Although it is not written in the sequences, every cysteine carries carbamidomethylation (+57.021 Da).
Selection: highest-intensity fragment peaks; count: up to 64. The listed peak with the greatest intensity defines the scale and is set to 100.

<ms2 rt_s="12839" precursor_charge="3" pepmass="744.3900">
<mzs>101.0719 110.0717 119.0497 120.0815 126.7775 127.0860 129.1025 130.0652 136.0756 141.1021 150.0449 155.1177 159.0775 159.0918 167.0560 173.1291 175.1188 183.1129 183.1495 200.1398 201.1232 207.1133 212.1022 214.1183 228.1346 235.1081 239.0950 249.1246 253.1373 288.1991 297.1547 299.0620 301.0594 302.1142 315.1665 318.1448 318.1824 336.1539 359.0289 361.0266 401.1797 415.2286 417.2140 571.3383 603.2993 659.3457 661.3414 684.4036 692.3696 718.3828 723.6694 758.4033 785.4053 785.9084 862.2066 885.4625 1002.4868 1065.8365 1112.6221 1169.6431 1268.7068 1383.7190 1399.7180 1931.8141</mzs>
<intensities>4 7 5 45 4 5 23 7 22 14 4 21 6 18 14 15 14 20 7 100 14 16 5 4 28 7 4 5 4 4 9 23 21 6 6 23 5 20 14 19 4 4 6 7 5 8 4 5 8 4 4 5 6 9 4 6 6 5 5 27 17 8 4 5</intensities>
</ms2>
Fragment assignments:
- 318.1824: y2 +LW
- 415.2286: y3 +P
- 571.3383: y4 +R
- 1112.6221: y9
- 1169.6431: y10 +G
- 1268.7068: y11 +V
- 1383.7190: y12 +D
- 692.3696: y12++
- 785.4053: y13++ +W
- 885.4625: y15++ +TV
- 228.1346: b2 +NI
- 315.1665: b3 +S
- 297.1547: b3-H2O
- 200.1398: a2
- 214.1183: int(VGG)
- 318.1448: int(SFT-H2O)
- 336.1539: int(SFT)
- 401.1797: int(VWD)
- 101.0719: imm. Q
- 120.0815: imm. F
- 159.0918: imm. W
- 785.9084: y13++ isotope
Shortlist: {"NISFTVWDVGGQDKIRPLW": "almost certain, 99%"}
Modifications: none
Chemical formula: C104H155N27O28
Theoretical neutral mass: 2230.1535 Da
Precursor error: -2.4 ppm
Intensity explained: 48%

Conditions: Material from Homo sapiens was analysed. The sample: material: peripheral blood mononuclear cells; treatment: untreated control; extract: cytoplasmic proteins; method: LC-MS/MS, Q Exactive. Fragmentation was done with HCD.